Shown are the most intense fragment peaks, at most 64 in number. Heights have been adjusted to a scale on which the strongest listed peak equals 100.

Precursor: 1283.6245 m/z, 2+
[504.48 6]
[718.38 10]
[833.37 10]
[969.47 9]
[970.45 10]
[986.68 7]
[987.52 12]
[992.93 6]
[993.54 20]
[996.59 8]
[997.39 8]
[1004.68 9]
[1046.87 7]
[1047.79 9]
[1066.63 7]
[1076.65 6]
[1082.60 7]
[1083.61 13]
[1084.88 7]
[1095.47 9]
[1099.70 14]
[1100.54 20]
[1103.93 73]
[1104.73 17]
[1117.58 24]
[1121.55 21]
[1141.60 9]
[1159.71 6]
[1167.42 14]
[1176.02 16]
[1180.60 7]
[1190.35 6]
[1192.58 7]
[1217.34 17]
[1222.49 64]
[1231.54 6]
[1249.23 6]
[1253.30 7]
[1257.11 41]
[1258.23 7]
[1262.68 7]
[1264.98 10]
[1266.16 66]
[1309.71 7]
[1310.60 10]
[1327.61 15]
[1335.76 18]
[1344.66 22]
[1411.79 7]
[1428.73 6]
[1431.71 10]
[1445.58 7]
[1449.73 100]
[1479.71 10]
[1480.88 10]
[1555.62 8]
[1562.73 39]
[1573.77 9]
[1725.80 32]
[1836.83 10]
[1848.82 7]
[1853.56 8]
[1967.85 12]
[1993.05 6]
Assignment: NGLLSNNQYINLTQC(+57.02)DTLEDLK
Confidence: almost certain, 99%
Mods: carbamidomethylation on C15 | Monoisotopic mass: 2565.2381 Da | Share of listed intensity explained: 54% | Cleavages seen: 13 of 21 | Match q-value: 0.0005 | Measured neutral mass: 2565.234 Da
What each peak is:
- y4, 504.48
- y6, 718.38
- y7, 833.37
- b9-H2O, 986.68
- b9-NH3, 987.52
- y8, 993.54
- b9, 1004.68
- y18++, 1084.88
- b10-H2O, 1099.70
- b10-NH3, 1100.54
- b10, 1117.58
- y9, 1121.55
- y19++, 1141.60
- y10, 1222.49
- b11, 1231.54
- b12-NH3, 1327.61
- y11, 1335.76
- b12, 1344.66
- b13-NH3, 1428.73
- y12-H2O, 1431.71
- b13, 1445.58
- y12, 1449.73
- b14-H2O, 1555.62
- y13, 1562.73
- b14, 1573.77
- y14, 1725.80
- y15-NH3, 1836.83
- b16, 1848.82
- y16, 1967.85

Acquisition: Sample source (organism): Saccharomyces cerevisiae. Virgin G1 cells cell-surface biotinylated, one synchronized cycle with stable-isotope amino acid labelling of new proteins; mothers and daughters separated; proteins fractionated (24 fractions) and analysed by LC-MS/MS on LTQ Orbitrap. Sample details: run type: fraction series; material: daughter cells; time: one synchronized cell cycle from virgin G1 cells; fraction: 3. Proteolytic enzyme: trypsin. MS instrument: LTQ Orbitrap. Fragments were measured at unit resolution, so match them within 0.5 m/z.